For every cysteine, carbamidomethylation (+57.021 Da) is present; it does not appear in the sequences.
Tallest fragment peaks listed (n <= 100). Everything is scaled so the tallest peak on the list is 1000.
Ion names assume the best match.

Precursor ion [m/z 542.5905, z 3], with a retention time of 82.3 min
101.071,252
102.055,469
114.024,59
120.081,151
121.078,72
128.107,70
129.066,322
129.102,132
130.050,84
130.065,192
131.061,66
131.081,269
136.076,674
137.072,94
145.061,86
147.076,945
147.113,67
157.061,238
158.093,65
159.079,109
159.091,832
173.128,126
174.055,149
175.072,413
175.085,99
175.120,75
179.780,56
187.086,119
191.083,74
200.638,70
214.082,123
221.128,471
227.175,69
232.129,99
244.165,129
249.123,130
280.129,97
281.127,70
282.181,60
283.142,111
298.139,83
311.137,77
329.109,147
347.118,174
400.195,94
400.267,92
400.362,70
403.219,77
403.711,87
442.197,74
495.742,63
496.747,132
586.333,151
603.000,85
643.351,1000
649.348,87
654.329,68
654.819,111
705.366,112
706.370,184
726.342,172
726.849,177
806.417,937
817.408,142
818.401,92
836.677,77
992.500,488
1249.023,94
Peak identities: int. GA-28 = 101.071 | int. GA = 129.066 | y1-18 = 129.102 | imm Y = 136.076 | int. SG = 145.061 | a2 = 147.076 | y1 = 147.113 | b2-18 = 157.061 | imm W = 159.091 | b2 = 175.072 | y3(2+) = 200.638 | b3-18 = 214.082 | y2 = 244.165 | int. SGSD = 347.118 | int. GADR = 400.195 | y3 = 400.267 | y7(2+) = 403.711 | y8(2+) = 496.747 | y5 = 586.333 | y6 = 643.351 | y11(2+) = 654.329 | y13(2+) = 726.342 | y13(2+) iso1 = 726.849 | y7 = 806.417 | y8 = 992.500
Sequences that fit:
1) SSGSDSIWYGADRPK [confident]
Chemical formula: C70H104N20O25
Calculated monoisotopic mass: 1624.7481 Da
Precursor mass error: +0.9 ppm
Bond coverage: 9 of 14
Residues whose order the peaks leave open: G3-S4, D5-I7, A11-D12

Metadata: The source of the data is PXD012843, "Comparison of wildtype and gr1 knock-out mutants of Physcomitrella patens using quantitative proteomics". organism=Physcomitrium patens. Conditions of this sample: material: protonema; treatment: high light; time: 1 h; mixed genotypes: wild type background (plastid roGFP2 sensor line) and gr1 knockout. Digestion protease: trypsin. The measurements used Q Exactive as the mass spectrometer and HCD for fragmentation.